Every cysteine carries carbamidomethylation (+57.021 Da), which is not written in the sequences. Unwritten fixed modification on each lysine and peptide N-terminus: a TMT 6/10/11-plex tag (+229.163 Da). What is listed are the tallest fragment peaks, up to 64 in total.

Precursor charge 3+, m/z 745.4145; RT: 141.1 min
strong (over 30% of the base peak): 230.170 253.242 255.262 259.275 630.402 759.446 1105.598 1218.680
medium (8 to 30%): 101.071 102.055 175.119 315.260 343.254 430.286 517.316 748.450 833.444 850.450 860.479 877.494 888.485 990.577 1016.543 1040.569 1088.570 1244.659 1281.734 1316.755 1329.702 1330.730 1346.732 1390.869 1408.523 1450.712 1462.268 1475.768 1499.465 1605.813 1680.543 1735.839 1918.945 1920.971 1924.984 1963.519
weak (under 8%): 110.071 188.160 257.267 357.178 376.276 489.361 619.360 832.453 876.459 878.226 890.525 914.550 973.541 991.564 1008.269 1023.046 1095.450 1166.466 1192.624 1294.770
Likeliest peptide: ISSLEEQLDIESKER
Probability correct: 0.99
Elemental formula: C90[13C]8H166N22[15N]2O34; Calculated monoisotopic mass: 2233.2207 Da; Mass error: +0.4 ppm; Explained intensity: 49%; Backbone bonds with an ion: 12 of 14; Species: Mytilus galloprovincialis; Measured neutral mass: 2233.222 Da; Order not fixed by the main ion series: S12-E14
Assigned peaks:
101.07: Q immonium
102.06: E immonium
175.12: y1
230.17: intact tag
315.26: a1
343.25: b1
357.18: int QLD
430.29: b2
517.32: b3
630.40: b4
748.45: y4
759.45: b5
850.45: y12-H2O^2+
860.48: y5-NH3
877.49: y5
888.49: b6
973.54: y6-NH3
990.58: y6
1016.54: b7
1088.57: y7-NH3
1105.60: y7
1218.68: y8
1244.66: b9
1329.70: y9-NH3
1346.73: y9
1475.77: y10

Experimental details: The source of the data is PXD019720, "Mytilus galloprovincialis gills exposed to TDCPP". Taxonomy: Mytilus galloprovincialis. Conditions of this sample: run type: fraction series; material: gills; mixed conditions: control, solvent control (acetone) and TDCPP 10 µg/L at 7 and 28 days; extract: high pH reversed-phase peptide fraction; fraction: fraction 3. Peptides were generated by digestion with trypsin. Data acquired on LTQ Orbitrap Elite.